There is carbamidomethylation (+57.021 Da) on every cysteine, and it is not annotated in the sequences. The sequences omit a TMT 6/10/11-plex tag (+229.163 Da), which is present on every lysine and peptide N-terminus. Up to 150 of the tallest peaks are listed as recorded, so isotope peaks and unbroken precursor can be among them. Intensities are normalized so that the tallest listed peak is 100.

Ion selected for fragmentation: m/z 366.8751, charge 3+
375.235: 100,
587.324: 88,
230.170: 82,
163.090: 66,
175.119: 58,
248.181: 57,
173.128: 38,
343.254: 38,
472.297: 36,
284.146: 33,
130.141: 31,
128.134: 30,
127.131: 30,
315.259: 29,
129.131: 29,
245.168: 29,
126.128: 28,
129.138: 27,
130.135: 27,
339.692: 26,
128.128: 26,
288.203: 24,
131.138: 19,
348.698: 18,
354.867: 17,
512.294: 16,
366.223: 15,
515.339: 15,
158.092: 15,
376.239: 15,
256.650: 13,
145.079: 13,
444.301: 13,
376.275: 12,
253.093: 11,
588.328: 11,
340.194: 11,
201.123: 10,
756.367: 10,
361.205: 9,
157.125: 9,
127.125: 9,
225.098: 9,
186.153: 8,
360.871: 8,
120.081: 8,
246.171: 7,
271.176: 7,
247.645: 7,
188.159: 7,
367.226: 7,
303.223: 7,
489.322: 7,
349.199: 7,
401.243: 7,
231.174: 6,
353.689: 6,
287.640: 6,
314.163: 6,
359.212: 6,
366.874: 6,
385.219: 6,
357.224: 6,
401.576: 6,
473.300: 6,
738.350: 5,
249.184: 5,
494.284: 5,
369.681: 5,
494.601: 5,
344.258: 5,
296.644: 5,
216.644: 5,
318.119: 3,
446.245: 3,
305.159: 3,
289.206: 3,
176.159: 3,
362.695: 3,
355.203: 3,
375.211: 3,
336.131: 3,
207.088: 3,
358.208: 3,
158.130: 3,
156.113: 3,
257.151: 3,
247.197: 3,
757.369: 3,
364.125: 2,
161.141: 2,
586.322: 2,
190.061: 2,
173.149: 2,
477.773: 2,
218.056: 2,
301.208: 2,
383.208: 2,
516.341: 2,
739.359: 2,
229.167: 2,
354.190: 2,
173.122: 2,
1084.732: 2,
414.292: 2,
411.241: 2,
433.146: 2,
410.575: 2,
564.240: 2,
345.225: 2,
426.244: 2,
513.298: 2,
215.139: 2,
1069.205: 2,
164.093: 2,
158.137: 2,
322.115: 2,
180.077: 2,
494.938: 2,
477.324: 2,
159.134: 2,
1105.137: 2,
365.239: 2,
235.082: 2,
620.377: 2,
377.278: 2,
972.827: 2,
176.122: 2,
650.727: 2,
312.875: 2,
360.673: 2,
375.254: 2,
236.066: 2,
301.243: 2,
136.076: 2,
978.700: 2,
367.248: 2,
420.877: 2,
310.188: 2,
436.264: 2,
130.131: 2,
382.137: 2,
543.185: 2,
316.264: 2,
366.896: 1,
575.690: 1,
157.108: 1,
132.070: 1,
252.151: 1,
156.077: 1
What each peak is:
- 126.128: reporter
- 127.125: reporter
- 127.131: reporter
- 128.128: reporter
- 128.134: reporter
- 129.131: reporter
- 129.138: reporter
- 130.131: reporter
- 130.135: reporter
- 130.141: reporter
- 131.138: reporter
- 157.108: y1-H2O
- 158.092: y1-NH3
- 173.128: int. SI-CO
- 175.119: y1
- 176.122: y1 M+1
- 201.123: int. SI
- 207.088: int. HS-H2O
- 225.098: int. HS
- 230.170: whole tag
- 231.174: whole tag M+1
- 247.645: y4-H2O++
- 253.093: int. DH
- 256.650: y4++
- 257.151: y4++ M+1
- 271.176: y2-NH3
- 288.203: y2
- 289.206: y2 M+1
- 305.159: y5-H2O++
- 314.163: y5++
- 315.259: a1
- 316.264: a1 M+1
- 343.254: b1
- 344.258: b1 M+1
- 353.689: b4-H2O++
- 354.190: b4-H2O++ M+1
- 357.224: y3-H2O
- 358.208: y3-NH3
- 360.871: precursor-H2O+++
- 361.205: precursor-H2O+++ M+1
- 362.695: b4++
- 364.125: int. EDH-H2O
- 366.874: precursor+++
- 369.681: y6-H2O++
- 375.235: y3
- 376.239: y3 M+1
- 382.137: int. EDH
- 444.301: a2
- 472.297: b2
- 473.300: b2 M+1
- 494.284: y4-H2O
- 512.294: y4
- 513.298: y4 M+1
- 587.324: b3
- 588.328: b3 M+1
- 738.350: y6-H2O
- 739.359: y6-H2O M+1
- 756.367: y6
- 757.369: y6 M+1
Ranked matches: {"IEDHSIR": "high", "LEDHSIR": "very low"}
The sequence fits with Ile and with Leu.
Modifications: only the fixed ones; Theoretical neutral mass: 1097.6032 Da; Matched intensity: 65%; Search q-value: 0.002; Measured neutral mass: 1097.603 Da

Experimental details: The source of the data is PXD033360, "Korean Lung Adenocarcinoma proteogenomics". The sample material stems from Homo sapiens. The sample was digested using trypsin. Which instrument and fragmentation? Q Exactive and HCD.